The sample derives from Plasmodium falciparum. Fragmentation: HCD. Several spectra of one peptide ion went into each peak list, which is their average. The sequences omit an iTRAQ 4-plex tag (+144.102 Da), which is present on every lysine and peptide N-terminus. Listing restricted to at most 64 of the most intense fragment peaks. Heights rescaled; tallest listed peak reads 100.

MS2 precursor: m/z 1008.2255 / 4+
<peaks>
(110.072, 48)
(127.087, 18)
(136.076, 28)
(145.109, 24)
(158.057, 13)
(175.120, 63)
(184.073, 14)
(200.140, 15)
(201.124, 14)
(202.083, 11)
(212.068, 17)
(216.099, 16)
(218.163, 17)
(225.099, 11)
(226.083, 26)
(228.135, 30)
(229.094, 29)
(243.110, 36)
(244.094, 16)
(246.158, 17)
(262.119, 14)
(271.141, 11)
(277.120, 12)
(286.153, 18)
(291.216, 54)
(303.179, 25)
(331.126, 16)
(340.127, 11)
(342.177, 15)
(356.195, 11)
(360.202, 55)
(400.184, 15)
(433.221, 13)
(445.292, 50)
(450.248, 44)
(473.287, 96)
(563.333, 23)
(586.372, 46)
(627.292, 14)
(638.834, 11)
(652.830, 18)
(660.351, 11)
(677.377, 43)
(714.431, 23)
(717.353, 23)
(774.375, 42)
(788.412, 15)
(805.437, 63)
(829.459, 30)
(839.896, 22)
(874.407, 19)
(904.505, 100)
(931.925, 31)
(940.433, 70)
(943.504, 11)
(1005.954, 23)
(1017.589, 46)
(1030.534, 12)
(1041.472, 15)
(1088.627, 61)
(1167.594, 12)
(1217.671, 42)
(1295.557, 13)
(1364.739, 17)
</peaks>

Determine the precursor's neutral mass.
It is 4028.873 Da, since (m/z − 1.00728) × 4 gives that value.

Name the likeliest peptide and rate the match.
TNILQDNSHHENMSNMANQNNNFEAIVQNLFQR
Confidence: confident
Alternatives: none close

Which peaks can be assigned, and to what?
110.072 (immonium H); 145.109 (cleaved tag); 175.120 (y1); 184.073 (int NS-H2O); 200.140 (int NI-CO); 202.083 (int NS); 216.099 (int QD-CO); 218.163 (a1); 225.099 (int SH); 228.135 (int NI); 229.094 (int NN); 243.110 (int NQ); 244.094 (int QD); 246.158 (b1); 262.119 (int NF); 277.120 (int FE); 286.153 (y2-NH3); 303.179 (y2); 342.177 (int VQN); 356.195 (int QNL); 360.202 (b2); 433.221 (y3-NH3); 445.292 (a3); 450.248 (y3); 473.287 (b3); 563.333 (y4); 586.372 (b4); 627.292 (b15 3+); 652.830 (b10 2+); 660.351 (y5-NH3); 677.377 (y5); 714.431 (b5); 717.353 (b11 2+); 774.375 (b12 2+); 788.412 (y6-NH3); 805.437 (y6); 829.459 (b6); 839.896 (b13 2+); 874.407 (b14-H2O 2+); 904.505 (y7); 931.925 (b15-NH3 2+); 940.433 (b15 2+); 943.504 (b7); 1005.954 (b16 2+); 1017.589 (y8); 1030.534 (b8); 1041.472 (b17 2+); 1088.627 (y9); 1167.594 (b9); 1217.671 (y10); 1364.739 (y11)

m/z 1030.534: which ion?
The peak at m/z 1030.534 comes from b8, that is, the first 8 residues (TNILQDNS), charge 1+.